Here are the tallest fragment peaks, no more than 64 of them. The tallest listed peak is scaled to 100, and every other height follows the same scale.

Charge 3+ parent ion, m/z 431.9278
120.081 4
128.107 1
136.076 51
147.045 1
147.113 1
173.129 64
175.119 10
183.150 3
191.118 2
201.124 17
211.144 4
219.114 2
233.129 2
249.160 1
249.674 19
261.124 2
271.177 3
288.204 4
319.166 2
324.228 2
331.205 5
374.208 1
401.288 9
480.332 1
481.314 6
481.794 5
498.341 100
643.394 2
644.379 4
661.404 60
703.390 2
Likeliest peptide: FAIPGLHQAVIK
Confidence: moderate, 70%
Other candidates: none
Annotated peaks: {"immonium F": 120.081, "y1": 147.113, "a2": 191.118, "b2": 219.114, "y9 2+": 481.794}

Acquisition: Origin (species): Moorella thermoacetica ATCC 39073. Recorded for this sample: strain: ATCC 39073. Digestion: trypsin. MS instrument: Orbitrap Fusion Lumos | fragmentation: HCD.